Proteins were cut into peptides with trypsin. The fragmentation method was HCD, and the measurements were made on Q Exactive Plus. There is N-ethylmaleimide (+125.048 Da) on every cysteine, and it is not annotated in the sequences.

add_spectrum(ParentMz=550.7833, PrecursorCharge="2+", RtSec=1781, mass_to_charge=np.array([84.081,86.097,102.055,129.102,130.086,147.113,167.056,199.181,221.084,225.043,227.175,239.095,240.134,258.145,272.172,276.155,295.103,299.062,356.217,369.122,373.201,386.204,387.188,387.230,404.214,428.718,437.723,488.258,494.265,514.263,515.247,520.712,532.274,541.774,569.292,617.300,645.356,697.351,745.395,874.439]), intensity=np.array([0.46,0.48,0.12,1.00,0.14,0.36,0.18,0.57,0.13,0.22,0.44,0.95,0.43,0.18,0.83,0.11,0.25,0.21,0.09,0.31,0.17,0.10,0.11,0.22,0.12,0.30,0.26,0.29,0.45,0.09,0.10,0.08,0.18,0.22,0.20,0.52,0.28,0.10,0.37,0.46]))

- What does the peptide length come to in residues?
  9 residues in total.

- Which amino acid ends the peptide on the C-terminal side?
  K, that is, lysine.

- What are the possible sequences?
  [Gln->pyro-Glu]-QSEKLQQEK
Posterior probability: 0.99
Alternative assignments: none found

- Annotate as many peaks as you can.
  147.113 y1+, 276.155 y2+, 404.214 y3+, 532.274 y4+, 645.356 y5+, 387.230 y6++, 569.292 b5+, 697.351 b6+, 129.102 y1-H2O+, 130.086 y1-NH3+, 258.145 y2-H2O+, 386.204 y3-H2O+, 387.188 y3-NH3+, 514.263 y4-H2O+, 515.247 y4-NH3+, 541.774 precursor-H2O++, 84.081 immonium K-NH3, 86.097 immonium L/I, 102.055 immonium E

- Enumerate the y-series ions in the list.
  y1, y2, y3, y4, y5 and y6.

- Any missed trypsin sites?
  1: after K4.